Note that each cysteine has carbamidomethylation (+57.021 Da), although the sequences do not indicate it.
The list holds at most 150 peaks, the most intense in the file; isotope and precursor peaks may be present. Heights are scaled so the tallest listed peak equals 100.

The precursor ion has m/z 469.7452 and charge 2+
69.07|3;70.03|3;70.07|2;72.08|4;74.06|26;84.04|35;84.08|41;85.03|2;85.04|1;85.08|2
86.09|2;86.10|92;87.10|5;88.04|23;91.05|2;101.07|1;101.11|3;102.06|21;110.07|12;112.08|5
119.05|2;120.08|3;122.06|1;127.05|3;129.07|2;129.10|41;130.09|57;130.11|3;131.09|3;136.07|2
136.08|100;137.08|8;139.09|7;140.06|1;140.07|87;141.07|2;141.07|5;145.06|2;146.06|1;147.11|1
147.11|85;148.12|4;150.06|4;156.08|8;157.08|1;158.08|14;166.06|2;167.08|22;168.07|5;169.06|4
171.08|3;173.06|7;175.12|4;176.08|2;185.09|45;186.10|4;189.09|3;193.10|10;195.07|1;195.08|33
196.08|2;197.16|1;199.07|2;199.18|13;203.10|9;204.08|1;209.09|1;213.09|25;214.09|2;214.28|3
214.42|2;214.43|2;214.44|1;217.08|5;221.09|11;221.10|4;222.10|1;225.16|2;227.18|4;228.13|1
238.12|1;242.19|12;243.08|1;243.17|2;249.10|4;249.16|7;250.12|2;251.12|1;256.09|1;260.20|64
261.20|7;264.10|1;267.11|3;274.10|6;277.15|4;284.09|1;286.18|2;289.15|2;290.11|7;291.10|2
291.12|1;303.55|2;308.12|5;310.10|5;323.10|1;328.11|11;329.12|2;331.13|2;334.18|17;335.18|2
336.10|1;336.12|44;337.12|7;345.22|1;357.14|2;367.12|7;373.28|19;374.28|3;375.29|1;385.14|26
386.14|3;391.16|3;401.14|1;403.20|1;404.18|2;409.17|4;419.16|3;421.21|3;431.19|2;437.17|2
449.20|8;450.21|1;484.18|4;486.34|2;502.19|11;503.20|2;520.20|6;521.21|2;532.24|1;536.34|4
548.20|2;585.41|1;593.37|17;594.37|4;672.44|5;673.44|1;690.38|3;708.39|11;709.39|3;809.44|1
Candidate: ETDGYILK
Conf.: 0.99
Chemical formula: C42H67N9O15
Theoretical neutral mass: 937.4757 Da
Explained intensity: 68%
Cleavages seen: 7 of 7
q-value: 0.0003
Residues the ladder does not order: none
Fragment matches:
imm Y: 136.08
imm L/I: 86.10
y1: 147.11
y2: 260.20
y1-17: 130.09
int(DGY): 336.12
imm K-17: 84.08
y1-18: 129.10
imm E-18: 84.04
b4-18: 385.14
imm T: 74.06
b2-18: 213.09
imm D: 88.04
a1: 102.06
y3: 373.28
int(GYI): 334.18
y5: 593.37
int(IL-28): 199.18
y2-18: 242.19
b3-18: 328.11
int(GY): 221.09
y6: 708.39
int(GY-28): 193.10
a2: 203.10
int(DGYI): 449.20
imm Y isotope: 137.08
int(DGY) isotope: 337.12
int(YI-28): 249.16
y2 isotope: 261.20
int(DG): 173.06
int(TDG): 274.10
imm L/I isotope: 87.10
int(TD): 217.08
int(YI): 277.15
y1 isotope: 148.12
int(IL): 227.18
y5 isotope: 594.37
y4: 536.34
y6 isotope: 709.39
y1-18 isotope: 130.11
int(TD-28): 189.09
imm K: 101.11
y1-17 isotope: 131.09
y6-18: 690.38
y3 isotope: 374.28
b4-18 isotope: 386.14
int(DG-28): 145.06
int(TDGY): 437.17
y2-17: 243.17
b5-18: 548.20
imm K-17 isotope: 85.08
b2-18 isotope: 214.09
int(TD-18): 199.07
b3-18 isotope: 329.12
int(GYI) isotope: 335.18
int(DGYI) isotope: 450.21
int(GY) isotope: 222.10
int(TDG-18): 256.09
y3 2nd isotope: 375.29
y7: 809.44

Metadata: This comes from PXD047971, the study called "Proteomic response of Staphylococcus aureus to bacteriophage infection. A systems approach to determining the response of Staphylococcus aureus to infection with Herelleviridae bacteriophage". The sample was obtained from Staphylococcus aureus. Recorded for this sample: strain: SA191REV (sequence type 239); material: cells; medium: LB. Enzyme used for proteolysis: trypsin. Acquisition was done on Q Exactive HF.